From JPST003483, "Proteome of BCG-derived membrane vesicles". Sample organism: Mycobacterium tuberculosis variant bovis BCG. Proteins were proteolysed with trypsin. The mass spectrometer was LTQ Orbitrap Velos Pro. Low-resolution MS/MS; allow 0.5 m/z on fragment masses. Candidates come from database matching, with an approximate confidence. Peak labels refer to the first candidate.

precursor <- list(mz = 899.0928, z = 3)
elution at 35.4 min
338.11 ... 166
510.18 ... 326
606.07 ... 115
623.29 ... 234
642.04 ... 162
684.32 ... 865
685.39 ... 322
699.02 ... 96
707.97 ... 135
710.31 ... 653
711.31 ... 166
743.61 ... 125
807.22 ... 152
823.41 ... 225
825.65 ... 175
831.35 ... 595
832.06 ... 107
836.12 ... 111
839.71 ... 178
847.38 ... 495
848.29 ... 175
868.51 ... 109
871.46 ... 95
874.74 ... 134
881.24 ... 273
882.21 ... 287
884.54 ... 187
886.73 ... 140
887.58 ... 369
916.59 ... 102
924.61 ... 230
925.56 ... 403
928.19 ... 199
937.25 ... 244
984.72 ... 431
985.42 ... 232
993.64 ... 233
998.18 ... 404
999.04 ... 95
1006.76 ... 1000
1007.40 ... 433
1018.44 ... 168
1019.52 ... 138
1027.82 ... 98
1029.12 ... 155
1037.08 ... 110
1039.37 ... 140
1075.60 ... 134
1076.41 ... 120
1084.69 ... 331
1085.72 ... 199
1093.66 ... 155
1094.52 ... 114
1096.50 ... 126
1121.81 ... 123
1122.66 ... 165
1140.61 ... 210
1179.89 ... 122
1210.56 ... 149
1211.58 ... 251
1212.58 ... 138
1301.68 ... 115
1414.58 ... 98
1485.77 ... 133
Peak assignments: y2 338.11; y4 510.18; y5 623.29; y6 710.31; y7 823.41; y9 1039.37; y10 1096.50; y11 1210.56; y16^2+ 839.71; y19^2+ 1006.76; b7 684.32; b8 847.38; b10 1018.44; b11 1075.60; b13 1301.68; b14 1414.58; b14^2+ 707.97; b15 1485.77; b15^2+ 743.61; b18^2+ 886.73; b19^2+ 937.25; b20^2+ 993.64; b21^2+ 1037.08; b22^2+ 1093.66; y17-18^2+ 887.58; b14-18^2+ 699.02; b20-18^2+ 984.72; b22-18^2+ 1084.69; b7 isotope 685.39; y6 isotope 711.31; b8 isotope 848.29; b10 isotope 1019.52
Candidates, best first:
1. ADPGPFVYGNGPELANGDTLSIGDYR - 0.99
Theoretical neutral mass: 2694.2562 Da
Error: +0.1 ppm
Intensity explained: 57%
From protein: Lipoprotein LppI (lppI, A0A045IQP9)
Observed mass: 2694.257 Da